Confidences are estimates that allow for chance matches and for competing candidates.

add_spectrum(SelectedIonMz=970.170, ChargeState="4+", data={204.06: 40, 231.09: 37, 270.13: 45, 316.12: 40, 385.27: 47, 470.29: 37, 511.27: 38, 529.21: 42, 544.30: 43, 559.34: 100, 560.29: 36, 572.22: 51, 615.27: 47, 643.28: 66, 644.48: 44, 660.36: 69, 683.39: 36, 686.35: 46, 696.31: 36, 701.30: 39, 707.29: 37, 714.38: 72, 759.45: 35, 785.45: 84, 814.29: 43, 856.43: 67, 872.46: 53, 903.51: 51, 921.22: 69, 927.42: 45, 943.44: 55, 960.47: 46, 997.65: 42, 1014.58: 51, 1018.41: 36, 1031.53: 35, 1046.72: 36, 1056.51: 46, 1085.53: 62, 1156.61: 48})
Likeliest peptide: no confident match
Precursor neutral mass: 3876.651 Da

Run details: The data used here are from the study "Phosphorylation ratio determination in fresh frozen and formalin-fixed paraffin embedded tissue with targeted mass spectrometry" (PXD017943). Species sampled: Homo sapiens. Experimental condition: material: fresh frozen brain tissue; clinical group: normal brain. Tandem mass spectra were obtained on Orbitrap Fusion Lumos. MS2 resolution: low (0.5 m/z tolerance).